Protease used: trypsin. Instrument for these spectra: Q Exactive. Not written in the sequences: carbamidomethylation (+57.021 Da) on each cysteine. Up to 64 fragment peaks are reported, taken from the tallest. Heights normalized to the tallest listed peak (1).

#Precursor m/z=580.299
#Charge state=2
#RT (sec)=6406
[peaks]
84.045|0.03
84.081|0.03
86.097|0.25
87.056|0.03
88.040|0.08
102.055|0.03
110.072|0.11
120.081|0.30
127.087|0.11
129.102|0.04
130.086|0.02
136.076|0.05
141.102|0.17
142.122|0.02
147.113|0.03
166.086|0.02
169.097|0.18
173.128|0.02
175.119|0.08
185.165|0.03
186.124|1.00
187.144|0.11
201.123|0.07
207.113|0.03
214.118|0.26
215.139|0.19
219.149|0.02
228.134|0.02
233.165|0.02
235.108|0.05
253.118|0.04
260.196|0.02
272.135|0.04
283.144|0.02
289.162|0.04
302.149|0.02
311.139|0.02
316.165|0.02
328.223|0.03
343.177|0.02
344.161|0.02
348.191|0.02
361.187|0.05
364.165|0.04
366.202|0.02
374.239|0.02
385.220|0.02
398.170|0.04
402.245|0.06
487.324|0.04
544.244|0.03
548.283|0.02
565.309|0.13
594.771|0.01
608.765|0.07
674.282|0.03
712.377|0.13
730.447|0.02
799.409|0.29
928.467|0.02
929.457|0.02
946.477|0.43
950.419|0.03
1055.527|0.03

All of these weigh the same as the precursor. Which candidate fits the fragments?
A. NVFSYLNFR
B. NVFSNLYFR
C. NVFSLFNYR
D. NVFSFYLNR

Option D: NVFSFYLNR. Counting the matched b and y ions gives 6 for A, 6 for B, 6 for C and 9 for D.

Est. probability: 99%
Interpreted peaks: 86.097 is immonium L/I, 87.056 is a1, 120.081 is immonium F, 136.076 is immonium Y, 175.119 is y1, 186.124 is a2, 207.113 is internal FS-CO, 214.118 is b2, 228.134 is internal LN, 235.108 is internal FS, 272.135 is y2-NH3, 283.144 is internal FY-CO, 289.162 is y2, 311.139 is internal FY, 343.177 is b3-H2O, 344.161 is b3-NH3, 361.187 is b3, 385.220 is y3-NH3, 398.170 is internal SFY, 402.245 is y3, 548.283 is y4-NH3, 565.309 is y4, 712.377 is y5, 799.409 is y6, 928.467 is y7-H2O, 929.457 is y7-NH3, 946.477 is y7